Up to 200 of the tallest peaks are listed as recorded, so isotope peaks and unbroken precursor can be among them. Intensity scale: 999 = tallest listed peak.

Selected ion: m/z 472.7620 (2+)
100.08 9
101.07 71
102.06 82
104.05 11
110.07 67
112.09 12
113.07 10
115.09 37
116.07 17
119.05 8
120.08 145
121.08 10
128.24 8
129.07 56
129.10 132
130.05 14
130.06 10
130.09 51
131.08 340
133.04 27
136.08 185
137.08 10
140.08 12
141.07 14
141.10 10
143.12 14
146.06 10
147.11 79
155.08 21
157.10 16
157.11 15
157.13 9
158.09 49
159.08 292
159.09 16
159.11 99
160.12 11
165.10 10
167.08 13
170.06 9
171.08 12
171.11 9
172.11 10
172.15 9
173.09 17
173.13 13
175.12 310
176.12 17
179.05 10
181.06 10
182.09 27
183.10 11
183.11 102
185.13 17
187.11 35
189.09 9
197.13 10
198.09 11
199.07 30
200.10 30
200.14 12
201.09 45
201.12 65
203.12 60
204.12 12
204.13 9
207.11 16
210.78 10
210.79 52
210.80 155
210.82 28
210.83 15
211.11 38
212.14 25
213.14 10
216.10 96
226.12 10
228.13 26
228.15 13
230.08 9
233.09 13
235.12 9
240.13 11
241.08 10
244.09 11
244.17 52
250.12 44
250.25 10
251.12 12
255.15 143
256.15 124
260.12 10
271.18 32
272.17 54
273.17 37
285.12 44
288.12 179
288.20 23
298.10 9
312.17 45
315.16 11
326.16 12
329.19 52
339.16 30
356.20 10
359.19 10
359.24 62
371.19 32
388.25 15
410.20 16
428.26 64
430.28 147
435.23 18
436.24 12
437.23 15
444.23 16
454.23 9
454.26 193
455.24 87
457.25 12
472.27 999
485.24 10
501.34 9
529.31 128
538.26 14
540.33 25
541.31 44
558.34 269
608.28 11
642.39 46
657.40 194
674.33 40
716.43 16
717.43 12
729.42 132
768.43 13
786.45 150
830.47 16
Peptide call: SAEVQAALR
ID confidence: 99%
Modified residues: none | Molecular formula: C39H69N13O14 | Intensity explained: 32% | Cleavages seen: 7 of 8
What each peak is:
mz,ion
131.08,a2
175.12,y1
159.08,b2
558.34,y5
657.40,y6
288.12,b3
786.45,y7
430.28,y4
102.06,immonium E
101.07,immonium Q
359.24,y3
158.09,y1-NH3
541.31,y5-NH3
271.18,y2-NH3
288.20,y2
176.12,y1+i
157.11,y1-H2O
141.07,b2-H2O
768.43,y7-H2O
112.09,immonium R-NH3
260.12,a3

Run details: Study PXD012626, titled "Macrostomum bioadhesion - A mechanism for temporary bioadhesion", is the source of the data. The sample was prepared from Macrostomum lignano. The sample: strain: DV1; material: tail tissue; extract: deglycosylated. Proteins were cut into peptides with trypsin. Tandem mass spectra were obtained on Q Exactive by means of HCD fragmentation.